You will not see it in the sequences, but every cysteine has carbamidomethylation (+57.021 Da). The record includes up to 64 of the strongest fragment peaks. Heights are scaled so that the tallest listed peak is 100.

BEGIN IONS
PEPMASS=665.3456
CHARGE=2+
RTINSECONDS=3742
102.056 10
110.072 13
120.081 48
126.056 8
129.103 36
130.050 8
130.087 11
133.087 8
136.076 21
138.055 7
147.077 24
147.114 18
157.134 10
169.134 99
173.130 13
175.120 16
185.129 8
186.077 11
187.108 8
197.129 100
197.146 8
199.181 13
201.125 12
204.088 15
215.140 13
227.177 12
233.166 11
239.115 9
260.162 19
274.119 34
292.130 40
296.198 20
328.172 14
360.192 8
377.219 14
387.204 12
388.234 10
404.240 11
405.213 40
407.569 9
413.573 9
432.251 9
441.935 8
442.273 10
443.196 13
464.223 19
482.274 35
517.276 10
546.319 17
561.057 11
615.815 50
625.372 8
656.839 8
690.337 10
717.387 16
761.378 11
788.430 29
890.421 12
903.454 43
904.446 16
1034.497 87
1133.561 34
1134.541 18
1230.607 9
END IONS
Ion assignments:
175.12 y1 +R
388.23 y3 +VN
517.28 y4 +E
717.39 y6 +SL
788.43 y7 +A
903.45 y8 +D
1034.50 y9 +M
1133.56 y10 +V
1230.61 y11 +P
615.82 y11^2+
197.13 b2 +VP
296.20 b3 +V
169.13 a2
656.84 precursor-17^2+
173.13 int SL-28
201.13 int SL
328.17 int PVM
443.20 int PVMD
102.06 immonium E
Best match: VPVMDASLEVNR (99%)
Mods: none; Chemical formula: C56H96N16O19S; Mass error: +0.6 ppm; Intensity explained: 46%; Protein match: BAT2 N-terminal domain-containing protein (AXG93_1487s1160, A0A176WN51); Organism: Marchantia polymorpha; Precursor neutral mass: 1328.677 Da; Residues the ladder does not order: S7-L8, V10-N11

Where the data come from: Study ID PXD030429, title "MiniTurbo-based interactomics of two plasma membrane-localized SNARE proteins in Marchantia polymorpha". The material is from Marchantia polymorpha. Digested with trypsin. Instrument and fragmentation method: Q Exactive, HCD.